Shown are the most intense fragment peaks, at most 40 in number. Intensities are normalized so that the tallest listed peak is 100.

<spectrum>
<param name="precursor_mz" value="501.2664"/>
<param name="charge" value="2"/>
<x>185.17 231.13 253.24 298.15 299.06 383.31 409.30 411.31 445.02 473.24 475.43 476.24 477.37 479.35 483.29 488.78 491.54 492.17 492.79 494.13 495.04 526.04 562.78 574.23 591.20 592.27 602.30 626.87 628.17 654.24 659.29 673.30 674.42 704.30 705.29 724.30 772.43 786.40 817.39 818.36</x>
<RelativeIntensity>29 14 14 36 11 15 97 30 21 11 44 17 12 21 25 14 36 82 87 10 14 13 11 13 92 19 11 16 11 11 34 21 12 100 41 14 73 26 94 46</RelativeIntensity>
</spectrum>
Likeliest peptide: LAILDDEGR
Estimated confidence: 99%
Mods: none | Molecular formula: C42H72N12O16 | Monoisotopic mass: 1000.5189 Da | Intensity explained: 55% | Cleavages seen: 4 of 8 | Taxon: Ceratopteris richardii | Precursor neutral mass: 1000.518 Da
Ion assignments: [(704.30, "y6"), (409.30, "y7++"), (817.39, "y7"), (591.20, "y5"), (492.17, "prec-H2O++"), (818.36, "y7 isotope"), (705.29, "y6 isotope"), (298.15, "b3"), (411.31, "b4"), (185.17, "b2"), (592.27, "y5 isotope"), (476.24, "y4"), (383.31, "a4"), (574.23, "y5-NH3")]

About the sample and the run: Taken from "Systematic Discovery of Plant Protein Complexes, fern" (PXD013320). The sample comes from Ceratopteris richardii. Recorded for this sample: run type: fraction series; material: frond extract; extract: native extract, size exclusion chromatography. The digestion used trypsin. Data were collected on Orbitrap Fusion. Fragment m/z values are accurate only to about 0.5.